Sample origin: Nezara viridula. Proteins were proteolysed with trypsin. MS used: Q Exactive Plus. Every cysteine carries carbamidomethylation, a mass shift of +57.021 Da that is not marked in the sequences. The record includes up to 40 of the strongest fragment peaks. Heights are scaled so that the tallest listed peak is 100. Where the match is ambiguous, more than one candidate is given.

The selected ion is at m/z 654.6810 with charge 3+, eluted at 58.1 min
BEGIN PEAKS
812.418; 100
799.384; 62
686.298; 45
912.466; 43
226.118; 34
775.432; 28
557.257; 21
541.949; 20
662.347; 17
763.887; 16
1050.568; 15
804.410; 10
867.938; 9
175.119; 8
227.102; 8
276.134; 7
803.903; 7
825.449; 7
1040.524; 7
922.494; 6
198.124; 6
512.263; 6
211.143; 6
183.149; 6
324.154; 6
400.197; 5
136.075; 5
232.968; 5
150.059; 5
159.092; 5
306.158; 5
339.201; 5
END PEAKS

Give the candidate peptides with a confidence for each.
IPQPPELFQIIENHMR, probability 99%

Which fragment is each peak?
- 175.119: y1
- 183.149: a2
- 198.124: PQ-CO internal
- 211.143: b2
- 226.118: PQ internal
- 227.102: PE internal
- 276.134: FQ internal
- 306.158: y2
- 324.154: PPE internal
- 339.201: b3
- 400.197: y6++
- 541.949: y13+++
- 557.257: y4
- 662.347: b6
- 686.298: y5
- 763.887: y12++
- 775.432: b7
- 799.384: y6
- 803.903: y13-NH3++
- 804.410: y13-NH3++ iso1
- 812.418: y13++
- 867.938: y14-NH3++
- 912.466: y7
- 922.494: b8
- 1040.524: y8